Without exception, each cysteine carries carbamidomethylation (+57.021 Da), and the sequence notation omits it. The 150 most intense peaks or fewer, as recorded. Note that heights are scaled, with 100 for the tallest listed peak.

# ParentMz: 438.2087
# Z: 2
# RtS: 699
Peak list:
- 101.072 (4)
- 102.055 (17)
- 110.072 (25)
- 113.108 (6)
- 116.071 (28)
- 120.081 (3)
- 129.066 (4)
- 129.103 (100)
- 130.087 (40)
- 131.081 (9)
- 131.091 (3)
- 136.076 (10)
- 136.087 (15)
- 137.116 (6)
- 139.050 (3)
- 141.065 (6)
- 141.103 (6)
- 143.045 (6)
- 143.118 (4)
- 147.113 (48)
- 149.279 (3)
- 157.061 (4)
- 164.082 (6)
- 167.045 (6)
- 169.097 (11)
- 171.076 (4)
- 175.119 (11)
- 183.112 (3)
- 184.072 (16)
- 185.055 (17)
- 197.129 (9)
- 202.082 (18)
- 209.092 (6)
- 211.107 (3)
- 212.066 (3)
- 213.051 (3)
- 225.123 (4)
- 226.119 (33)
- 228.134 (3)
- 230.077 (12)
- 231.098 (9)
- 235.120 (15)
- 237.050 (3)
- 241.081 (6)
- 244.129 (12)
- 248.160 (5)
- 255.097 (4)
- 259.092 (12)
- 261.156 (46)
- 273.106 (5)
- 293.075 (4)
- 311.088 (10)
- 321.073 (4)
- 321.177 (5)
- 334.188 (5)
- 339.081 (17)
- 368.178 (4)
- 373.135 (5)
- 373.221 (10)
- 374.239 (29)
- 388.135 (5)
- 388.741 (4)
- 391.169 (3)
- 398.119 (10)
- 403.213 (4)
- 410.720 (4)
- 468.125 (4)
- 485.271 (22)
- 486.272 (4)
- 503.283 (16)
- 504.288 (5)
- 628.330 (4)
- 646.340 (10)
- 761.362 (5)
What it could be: {"NDE(me)ELNK": "90%"}
Modified residues: methylation on E3 | Chemical formula: C35H58N10O16 | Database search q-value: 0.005 | Precursor neutral mass: 874.403 Da
Fragment ions:
- imm E, 102.06
- y1-18, 129.10
- y1-17, 130.09
- y1-17 M+1, 131.09
- y1, 147.11
- a2, 202.08
- b2-18, 212.07
- b2-17, 213.05
- b2, 230.08
- y2-17, 244.13
- y2, 261.16
- b3, 373.14
- y3, 374.24
- internal-DE(me)E, 388.14
- y4-18, 485.27
- y4-18 M+1, 486.27
- y4, 503.28
- y4 M+1, 504.29
- y5-18, 628.33
- y5, 646.34
- y6, 761.36

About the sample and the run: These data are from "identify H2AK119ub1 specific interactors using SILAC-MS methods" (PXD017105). organism=Homo sapiens. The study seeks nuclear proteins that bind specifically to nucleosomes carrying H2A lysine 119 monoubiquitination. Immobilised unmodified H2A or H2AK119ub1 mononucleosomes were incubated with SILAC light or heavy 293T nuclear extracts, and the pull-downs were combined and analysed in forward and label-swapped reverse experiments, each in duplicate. Conditions of this sample: strain: HEK293T; material: nuclear extract pull-down; extract: mononucleosome pull-down, in-gel digest; bait: H2AK119ub1 mononucleosome and unmodified H2A mononucleosome mixed. The protein sample was treated with trypsin for digestion. Instrument and fragmentation method: Q Exactive, HCD.